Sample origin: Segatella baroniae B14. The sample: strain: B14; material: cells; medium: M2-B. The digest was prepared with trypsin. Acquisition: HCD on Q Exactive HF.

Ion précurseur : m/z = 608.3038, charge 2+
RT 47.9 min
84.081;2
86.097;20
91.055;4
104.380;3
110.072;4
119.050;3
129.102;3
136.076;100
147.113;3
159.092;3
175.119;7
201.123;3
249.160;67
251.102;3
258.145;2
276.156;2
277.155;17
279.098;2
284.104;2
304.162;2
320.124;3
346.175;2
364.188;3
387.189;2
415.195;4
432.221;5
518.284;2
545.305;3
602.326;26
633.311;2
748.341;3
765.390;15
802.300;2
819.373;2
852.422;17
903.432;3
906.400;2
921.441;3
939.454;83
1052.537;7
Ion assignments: immonium L/I (86.10) | immonium Y (136.08) | y1 (175.12) | int. LS (201.12) | a2 (249.16) | int. SY (251.10) | b2 (277.16) | y2 (304.16) | b3-H2O (346.18) | b3 (364.19) | y3-NH3 (415.20) | y3 (432.22) | y4 (545.31) | y5 (602.33) | y6 (765.39) | y7 (852.42) | y8-H2O (921.44) | y8 (939.45) | y9 (1052.54)
Candidate peptides:
1. YLSSYGIQER (prob. 0.99)
Modifications: none; Formula: C54H82N14O18; Calculated monoisotopic mass: 1214.5932 Da; Source protein: Dipeptidyl-peptidase (PBR_0035, D8DXK2); Organism: Segatella baroniae; Order taken from the database: none
Probably co-isolated: YDAAHEDLSADDLEEK [z=3] - y1 (147.11) | y2 (276.16) | b2 (279.10) | y4 (518.28) | y5 (633.31) | y6 (748.34) | b7 (802.30) | y7 (819.37)